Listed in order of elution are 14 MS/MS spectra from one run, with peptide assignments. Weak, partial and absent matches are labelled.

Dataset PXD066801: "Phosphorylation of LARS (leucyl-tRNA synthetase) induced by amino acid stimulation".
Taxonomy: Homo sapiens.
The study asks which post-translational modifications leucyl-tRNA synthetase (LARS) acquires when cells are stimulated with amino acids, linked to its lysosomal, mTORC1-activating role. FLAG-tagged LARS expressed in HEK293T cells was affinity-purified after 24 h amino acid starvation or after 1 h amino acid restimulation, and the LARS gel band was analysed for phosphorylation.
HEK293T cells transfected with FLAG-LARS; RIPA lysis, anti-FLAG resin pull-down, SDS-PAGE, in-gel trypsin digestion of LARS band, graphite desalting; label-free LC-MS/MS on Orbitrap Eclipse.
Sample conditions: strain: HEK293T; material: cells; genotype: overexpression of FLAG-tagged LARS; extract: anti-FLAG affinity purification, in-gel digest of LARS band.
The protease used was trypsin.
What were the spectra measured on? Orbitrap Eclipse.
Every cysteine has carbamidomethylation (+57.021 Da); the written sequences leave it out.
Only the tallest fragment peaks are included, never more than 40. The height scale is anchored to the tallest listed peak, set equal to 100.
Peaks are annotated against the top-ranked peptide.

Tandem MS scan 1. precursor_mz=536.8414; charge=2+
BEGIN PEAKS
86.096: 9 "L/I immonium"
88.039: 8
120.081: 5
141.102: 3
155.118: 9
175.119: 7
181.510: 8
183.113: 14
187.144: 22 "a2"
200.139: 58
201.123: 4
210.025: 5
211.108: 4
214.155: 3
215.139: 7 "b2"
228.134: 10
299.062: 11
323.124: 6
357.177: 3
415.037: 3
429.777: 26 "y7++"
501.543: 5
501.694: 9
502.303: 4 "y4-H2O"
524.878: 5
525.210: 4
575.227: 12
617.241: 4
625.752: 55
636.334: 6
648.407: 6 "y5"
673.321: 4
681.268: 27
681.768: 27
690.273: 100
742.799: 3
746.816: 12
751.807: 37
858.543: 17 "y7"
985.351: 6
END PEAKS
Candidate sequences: {"TIPIKYPLK": "90%"}
Mods: none | Theoretical neutral mass: 1071.6692 Da

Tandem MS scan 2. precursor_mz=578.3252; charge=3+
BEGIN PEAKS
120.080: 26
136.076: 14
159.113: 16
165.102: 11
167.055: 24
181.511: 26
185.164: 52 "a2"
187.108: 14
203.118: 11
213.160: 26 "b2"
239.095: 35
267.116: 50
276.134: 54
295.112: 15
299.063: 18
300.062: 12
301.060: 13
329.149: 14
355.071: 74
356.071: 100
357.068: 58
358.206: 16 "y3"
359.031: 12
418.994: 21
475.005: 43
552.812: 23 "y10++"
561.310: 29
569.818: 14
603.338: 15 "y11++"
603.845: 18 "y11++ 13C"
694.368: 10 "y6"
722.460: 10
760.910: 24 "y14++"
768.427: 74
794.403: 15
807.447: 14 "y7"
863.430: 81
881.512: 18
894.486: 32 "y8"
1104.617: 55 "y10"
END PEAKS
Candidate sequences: {"VLSVETPLSIQAHPNK": "90%"}
Mods: none | Theoretical neutral mass: 1731.9519 Da

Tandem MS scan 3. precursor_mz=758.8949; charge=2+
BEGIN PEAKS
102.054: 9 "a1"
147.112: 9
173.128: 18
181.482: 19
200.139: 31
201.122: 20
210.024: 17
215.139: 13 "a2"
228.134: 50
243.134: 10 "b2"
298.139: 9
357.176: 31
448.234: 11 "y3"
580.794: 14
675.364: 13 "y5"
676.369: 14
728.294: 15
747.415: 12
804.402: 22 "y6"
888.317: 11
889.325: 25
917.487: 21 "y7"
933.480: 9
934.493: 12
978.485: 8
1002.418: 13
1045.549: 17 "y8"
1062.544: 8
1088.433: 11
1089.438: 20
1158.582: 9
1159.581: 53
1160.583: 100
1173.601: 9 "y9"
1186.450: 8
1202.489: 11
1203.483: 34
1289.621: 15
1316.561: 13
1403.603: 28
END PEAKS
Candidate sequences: {"EITQQLENICLR": "99%"}
Mods: only the fixed ones | Theoretical neutral mass: 1515.7715 Da

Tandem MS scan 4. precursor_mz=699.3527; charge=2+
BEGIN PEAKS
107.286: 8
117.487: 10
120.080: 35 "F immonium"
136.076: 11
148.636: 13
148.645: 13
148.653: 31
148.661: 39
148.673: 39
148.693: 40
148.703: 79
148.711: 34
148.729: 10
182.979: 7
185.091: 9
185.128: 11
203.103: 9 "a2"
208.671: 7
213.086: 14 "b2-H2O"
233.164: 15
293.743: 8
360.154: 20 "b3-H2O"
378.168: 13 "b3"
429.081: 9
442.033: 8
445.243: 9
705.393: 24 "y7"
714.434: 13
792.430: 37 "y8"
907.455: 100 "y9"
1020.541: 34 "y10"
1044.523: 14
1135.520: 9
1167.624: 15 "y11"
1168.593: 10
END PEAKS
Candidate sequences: {"ETFIDSGVMSAIK": "90%"}
Mods: none | Theoretical neutral mass: 1396.6908 Da

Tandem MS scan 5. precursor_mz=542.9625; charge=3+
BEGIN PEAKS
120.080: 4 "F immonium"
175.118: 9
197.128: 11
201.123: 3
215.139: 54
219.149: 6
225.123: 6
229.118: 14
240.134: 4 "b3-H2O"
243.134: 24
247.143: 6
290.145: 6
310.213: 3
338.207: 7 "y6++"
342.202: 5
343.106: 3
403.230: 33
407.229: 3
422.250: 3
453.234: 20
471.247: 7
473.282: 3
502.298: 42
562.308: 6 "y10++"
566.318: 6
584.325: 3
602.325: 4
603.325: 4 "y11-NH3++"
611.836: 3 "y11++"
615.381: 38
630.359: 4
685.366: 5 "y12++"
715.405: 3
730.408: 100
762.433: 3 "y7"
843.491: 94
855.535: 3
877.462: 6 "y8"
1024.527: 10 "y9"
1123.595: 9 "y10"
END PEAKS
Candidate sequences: {"GSIFVVFDSIESAKK": "90%"}
Mods: none | Theoretical neutral mass: 1625.8665 Da
Further peaks fit a co-eluting peptide: EIIDLVLDR, 2+, precursor 543.31. Ions: 175.12 -> y1, 243.13 -> b2, 290.15 -> y2, 403.23 -> y3, 471.25 -> b4, 502.30 -> y4, 584.33 -> b5, 615.38 -> y5, 730.41 -> y6, 843.49 -> y7

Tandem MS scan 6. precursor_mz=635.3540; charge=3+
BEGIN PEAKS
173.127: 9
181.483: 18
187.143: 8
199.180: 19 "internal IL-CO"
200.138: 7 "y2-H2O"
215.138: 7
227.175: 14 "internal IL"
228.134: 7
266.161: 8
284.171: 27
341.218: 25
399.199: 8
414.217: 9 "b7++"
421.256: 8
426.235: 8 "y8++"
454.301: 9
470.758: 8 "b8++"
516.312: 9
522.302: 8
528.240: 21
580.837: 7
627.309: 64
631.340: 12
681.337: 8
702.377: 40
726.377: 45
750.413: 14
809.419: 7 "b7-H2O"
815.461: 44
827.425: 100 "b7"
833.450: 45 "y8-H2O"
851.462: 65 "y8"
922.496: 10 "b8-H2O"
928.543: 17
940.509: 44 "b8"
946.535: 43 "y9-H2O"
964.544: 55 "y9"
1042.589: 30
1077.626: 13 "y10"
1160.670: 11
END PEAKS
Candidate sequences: {"QLKEAEQILATAVYQAK": "60%", "something else": "40%"}

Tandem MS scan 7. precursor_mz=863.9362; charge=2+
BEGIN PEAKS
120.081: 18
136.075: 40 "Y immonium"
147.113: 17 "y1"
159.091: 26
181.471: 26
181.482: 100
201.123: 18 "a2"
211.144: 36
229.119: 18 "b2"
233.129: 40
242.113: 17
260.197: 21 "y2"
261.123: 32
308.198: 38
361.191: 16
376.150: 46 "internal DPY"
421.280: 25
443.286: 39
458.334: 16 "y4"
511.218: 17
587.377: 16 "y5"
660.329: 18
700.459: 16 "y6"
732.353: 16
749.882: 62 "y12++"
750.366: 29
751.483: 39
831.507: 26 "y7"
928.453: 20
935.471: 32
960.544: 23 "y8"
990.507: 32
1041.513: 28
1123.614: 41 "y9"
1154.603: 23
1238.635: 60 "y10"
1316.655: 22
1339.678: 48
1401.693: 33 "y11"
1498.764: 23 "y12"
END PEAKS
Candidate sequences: {"LDPYDYEMIEVVLK": "99%"}
Mods: none | Theoretical neutral mass: 1725.8535 Da

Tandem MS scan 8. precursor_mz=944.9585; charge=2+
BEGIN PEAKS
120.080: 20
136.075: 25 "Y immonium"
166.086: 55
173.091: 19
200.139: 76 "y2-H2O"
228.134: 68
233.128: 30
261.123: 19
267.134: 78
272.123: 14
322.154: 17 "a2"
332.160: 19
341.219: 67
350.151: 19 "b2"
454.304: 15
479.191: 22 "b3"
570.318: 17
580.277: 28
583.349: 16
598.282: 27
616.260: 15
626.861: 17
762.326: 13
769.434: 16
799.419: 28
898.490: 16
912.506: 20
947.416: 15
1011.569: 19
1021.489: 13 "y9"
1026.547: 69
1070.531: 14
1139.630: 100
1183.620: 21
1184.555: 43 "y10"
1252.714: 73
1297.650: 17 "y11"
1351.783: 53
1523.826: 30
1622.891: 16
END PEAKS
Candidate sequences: {"YWELIYEDSMDLIAK": "90%"}
Mods: none | Theoretical neutral mass: 1887.8965 Da

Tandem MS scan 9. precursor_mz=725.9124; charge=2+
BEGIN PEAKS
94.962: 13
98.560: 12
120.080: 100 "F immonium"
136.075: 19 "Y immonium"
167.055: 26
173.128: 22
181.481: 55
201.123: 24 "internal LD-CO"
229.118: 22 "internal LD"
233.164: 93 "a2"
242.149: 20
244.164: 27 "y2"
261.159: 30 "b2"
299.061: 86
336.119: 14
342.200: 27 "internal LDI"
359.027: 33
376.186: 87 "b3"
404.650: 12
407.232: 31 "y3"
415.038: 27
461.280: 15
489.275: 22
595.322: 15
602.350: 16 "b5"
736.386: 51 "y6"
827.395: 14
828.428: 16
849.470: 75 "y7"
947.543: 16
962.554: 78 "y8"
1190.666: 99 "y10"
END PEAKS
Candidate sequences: {"FLDILLTLDYPK": "99%"}
Mods: none | Theoretical neutral mass: 1449.8119 Da

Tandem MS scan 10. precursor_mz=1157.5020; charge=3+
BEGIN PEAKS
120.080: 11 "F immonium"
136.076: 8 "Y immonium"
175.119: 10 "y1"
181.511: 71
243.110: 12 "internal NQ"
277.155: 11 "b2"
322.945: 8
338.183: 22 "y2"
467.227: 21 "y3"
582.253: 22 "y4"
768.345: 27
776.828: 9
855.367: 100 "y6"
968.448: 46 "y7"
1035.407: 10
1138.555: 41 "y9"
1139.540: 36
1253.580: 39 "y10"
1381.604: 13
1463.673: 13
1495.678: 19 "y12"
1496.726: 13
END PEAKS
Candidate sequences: {"YIYDNVENQWQEFDMNQDGLISWDEYR": "90%"}
Mods: none | Theoretical neutral mass: 3469.4834 Da

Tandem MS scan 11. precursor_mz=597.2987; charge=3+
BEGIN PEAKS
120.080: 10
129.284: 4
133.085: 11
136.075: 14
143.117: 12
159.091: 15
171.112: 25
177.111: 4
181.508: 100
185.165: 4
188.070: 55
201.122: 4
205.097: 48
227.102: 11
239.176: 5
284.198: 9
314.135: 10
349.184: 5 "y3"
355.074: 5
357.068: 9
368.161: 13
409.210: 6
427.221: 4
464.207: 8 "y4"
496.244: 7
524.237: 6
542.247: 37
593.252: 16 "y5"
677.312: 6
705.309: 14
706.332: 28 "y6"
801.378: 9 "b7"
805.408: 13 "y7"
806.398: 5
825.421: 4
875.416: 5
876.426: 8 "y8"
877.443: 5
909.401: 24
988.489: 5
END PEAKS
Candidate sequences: {"EDQLDTVLAVLEDSSR": "90%"}
Mods: none | Theoretical neutral mass: 1788.8741 Da

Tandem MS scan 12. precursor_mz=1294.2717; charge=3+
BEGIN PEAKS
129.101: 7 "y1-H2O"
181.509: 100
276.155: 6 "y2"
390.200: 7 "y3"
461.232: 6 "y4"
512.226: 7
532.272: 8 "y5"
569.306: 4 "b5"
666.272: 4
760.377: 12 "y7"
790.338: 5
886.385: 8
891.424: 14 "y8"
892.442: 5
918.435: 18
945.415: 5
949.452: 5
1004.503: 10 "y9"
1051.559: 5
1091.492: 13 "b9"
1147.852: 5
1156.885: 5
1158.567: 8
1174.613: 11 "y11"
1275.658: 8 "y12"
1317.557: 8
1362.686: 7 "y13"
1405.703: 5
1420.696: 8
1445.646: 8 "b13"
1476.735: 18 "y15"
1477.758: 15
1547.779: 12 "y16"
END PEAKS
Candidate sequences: {"[Acetyl]-MKPAVDEMFPEGAGPYVDLDEAGGSTGLLMDLAANEK": "90%"}
Mods: acetylation on the N-terminus | Theoretical neutral mass: 3879.7893 Da

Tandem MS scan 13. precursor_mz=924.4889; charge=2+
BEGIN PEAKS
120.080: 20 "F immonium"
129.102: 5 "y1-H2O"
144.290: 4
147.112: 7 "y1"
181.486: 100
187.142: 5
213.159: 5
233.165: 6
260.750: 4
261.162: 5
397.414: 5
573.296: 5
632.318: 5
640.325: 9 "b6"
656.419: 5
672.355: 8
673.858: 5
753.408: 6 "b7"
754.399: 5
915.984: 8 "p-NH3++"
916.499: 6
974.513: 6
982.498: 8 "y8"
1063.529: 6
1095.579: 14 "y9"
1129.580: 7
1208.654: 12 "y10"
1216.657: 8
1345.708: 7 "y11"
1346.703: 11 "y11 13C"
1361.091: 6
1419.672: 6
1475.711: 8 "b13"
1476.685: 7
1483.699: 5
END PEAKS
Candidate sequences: {"NAFGLHLIDFMSEILK": "90%"}
Mods: none | Theoretical neutral mass: 1846.9651 Da

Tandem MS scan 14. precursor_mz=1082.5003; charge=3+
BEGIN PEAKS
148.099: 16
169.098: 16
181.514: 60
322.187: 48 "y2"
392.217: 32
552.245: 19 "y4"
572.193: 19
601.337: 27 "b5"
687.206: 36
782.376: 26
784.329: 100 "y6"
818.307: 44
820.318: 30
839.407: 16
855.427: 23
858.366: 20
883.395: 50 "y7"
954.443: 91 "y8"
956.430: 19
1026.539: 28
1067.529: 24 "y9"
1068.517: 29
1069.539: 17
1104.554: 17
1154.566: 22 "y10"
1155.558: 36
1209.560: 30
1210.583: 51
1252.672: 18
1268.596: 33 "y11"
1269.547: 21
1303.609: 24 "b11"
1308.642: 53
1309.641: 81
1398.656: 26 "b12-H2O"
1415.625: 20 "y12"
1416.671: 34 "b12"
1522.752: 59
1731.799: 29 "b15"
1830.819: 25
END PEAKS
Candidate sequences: {"KMDLIDLEDETIDAEVM[Oxidation]NSLAVTMDDFR": "90%"}
Mods: oxidation on M17 | Theoretical neutral mass: 3244.4825 Da